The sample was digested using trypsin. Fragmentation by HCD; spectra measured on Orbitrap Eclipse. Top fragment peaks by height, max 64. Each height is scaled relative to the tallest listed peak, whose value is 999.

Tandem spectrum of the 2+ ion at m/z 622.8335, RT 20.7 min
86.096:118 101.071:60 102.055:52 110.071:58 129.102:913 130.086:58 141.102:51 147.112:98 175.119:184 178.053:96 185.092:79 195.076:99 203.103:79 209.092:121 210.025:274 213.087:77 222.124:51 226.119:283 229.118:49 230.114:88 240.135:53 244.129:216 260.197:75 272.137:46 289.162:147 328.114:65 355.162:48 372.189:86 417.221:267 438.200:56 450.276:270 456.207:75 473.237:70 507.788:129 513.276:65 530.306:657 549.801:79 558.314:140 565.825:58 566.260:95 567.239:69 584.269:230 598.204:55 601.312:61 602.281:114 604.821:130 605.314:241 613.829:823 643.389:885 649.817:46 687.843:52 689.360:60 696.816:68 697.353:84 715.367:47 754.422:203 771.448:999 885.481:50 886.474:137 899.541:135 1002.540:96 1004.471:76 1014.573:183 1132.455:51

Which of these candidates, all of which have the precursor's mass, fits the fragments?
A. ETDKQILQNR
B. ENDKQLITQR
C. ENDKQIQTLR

Option A. Matching b and y ions: 13 for A, 2 for B and 2 for C.

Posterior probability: 99%
Peak annotations:
y6: 771.448
y5: 643.389
precursor-H2O(2+): 613.829
y4: 530.306
y7(2+): 450.276
y3: 417.221
b5-H2O: 584.269
internal-DK: 244.129
y6-NH3: 754.422
y1: 175.119
y8: 1014.573
y2: 289.162
y9(2+): 558.314
y7: 899.541
y8(2+): 507.788
Imm-L/I: 86.096
b5: 602.281
internal-DKQ: 372.189
b6-H2O: 697.353
a2: 203.103
y9-NH3(2+): 549.801
b2-H2O: 213.087
b4-H2O: 456.207
internal-TDKQ: 473.237
b3-H2O: 328.114
y4-NH3: 513.276
Imm-Q: 101.071
a1: 102.055
b6: 715.367
y2-NH3: 272.137